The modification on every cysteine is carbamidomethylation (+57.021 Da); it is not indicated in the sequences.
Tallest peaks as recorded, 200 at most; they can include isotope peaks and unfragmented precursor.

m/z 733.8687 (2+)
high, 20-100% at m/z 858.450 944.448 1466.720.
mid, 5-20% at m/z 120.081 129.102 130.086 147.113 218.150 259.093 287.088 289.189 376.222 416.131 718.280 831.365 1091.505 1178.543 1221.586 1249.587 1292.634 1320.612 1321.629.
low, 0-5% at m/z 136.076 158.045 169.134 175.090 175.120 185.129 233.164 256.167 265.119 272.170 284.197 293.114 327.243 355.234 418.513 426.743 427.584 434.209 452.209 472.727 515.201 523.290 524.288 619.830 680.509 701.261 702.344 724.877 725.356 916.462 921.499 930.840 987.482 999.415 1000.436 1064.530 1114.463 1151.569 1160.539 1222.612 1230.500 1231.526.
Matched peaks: y1 +K at 147.11, y2 +A at 218.15, y3 +A at 289.19, y4 +S at 376.22, y5 +F at 523.29, y9 at 921.50, b6 at 718.28, b7 +L at 831.37, b8 +L at 944.45, b8^2 at 472.73, b9 +F at 1091.51, b10 +S at 1178.54, b11 +A at 1249.59, b12 +A at 1320.61, y1-18 at 129.10, y1-17 at 130.09, b6-17 at 701.26, b10-18 at 1160.54, a11 at 1221.59, a12 at 1292.63, precursor-17^2 at 725.36, precursor at 1466.72, F immonium at 120.08, Y immonium at 136.08
Suggested sequence: YN(-17.03)REGDLLFSAAK (65%)

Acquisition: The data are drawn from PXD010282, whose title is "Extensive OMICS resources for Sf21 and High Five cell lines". The study covers Spodoptera frugiperda and Trichoplusia ni. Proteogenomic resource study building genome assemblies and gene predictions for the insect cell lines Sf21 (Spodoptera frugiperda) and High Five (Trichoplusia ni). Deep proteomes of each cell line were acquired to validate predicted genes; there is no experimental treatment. Experimental condition: strain: High Five; material: cells; extract: tryptic peptides, high pH reversed-phase prefractionated; method: MaxQuant Andromeda peak list, HCD FTMS. Protease for the digest: trypsin. Peaks come from MaxQuant's processed lists, in which most multiply charged fragments are given as 1+.